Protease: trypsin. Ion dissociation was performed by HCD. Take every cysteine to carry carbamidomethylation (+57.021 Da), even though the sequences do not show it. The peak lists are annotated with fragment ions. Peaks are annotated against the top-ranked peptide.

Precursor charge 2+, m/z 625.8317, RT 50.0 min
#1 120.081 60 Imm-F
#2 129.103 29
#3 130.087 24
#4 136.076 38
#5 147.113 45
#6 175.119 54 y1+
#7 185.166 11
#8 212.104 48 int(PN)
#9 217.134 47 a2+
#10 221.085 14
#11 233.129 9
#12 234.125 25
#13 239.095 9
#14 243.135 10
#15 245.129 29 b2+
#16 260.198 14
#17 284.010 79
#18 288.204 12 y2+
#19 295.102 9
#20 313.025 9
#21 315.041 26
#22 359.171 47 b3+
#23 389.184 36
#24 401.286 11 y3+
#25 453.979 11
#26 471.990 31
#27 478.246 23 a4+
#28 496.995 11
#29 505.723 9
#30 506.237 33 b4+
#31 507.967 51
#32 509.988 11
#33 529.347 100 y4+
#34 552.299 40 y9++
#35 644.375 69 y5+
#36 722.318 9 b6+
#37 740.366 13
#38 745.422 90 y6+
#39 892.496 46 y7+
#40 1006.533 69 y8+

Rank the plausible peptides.
FPNFTN(+0.98)QLLR [very likely]

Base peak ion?
That's y4+ at m/z 529.347, in other words the last 4 residues (QLLR), charge 1+.